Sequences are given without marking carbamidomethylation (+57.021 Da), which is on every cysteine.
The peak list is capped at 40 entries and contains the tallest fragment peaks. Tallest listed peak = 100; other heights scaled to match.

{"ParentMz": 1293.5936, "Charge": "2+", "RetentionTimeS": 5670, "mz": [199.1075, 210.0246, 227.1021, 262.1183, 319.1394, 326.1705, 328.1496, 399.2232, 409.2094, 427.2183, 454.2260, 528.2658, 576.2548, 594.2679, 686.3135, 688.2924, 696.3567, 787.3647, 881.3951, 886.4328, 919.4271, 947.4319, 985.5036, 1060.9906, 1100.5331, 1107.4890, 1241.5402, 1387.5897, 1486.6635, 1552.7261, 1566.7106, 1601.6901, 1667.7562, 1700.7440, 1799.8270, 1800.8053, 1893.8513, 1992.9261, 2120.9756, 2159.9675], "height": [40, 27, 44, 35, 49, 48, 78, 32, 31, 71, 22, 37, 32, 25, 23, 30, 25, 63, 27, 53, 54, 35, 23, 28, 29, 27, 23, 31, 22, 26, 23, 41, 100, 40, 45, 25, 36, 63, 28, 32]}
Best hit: TPEVTCVVVDVSHEDPEVQFNW (prob. 99%)
Modifications: only the fixed ones | Chemical formula: C114H168N28O39S | Theoretical neutral mass: 2585.1744 Da | Bond coverage: 16 of 21 | Protein: Immunoglobulin heavy constant gamma 2 (IGHG2, P01859) | Species: Homo sapiens | Precursor neutral mass: 2585.173 Da
Identified fragments: y2 (319.1394); y4 (594.2679); y7 (919.4271); y11 (1387.5897); y12 (1486.6635); y13 (1601.6901); y14 (1700.7440); y15 (1799.8270); y18 (2159.9675); b2 (199.1075); b3 (328.1496); b4 (427.2183); b5 (528.2658); b6 (688.2924); b7 (787.3647); b8 (886.4328); b9 (985.5036); b10 (1100.5331); b14 (1552.7261); b15 (1667.7562); b17 (1893.8513); b17++ (947.4319); b18 (1992.9261); b19 (2120.9756); b19++ (1060.9906); y4-H2O (576.2548); b4-H2O (409.2094); a4 (399.2232); int PE (227.1021); int FN (262.1183); int PEV (326.1705); int PEVQ (454.2260); int PEVTCV (686.3135)

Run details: The sample comes from Homo sapiens. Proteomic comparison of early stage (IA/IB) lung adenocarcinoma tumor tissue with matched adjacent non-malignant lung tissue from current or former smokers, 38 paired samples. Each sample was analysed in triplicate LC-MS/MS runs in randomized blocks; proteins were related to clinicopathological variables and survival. Note that fragmentation was by HCD.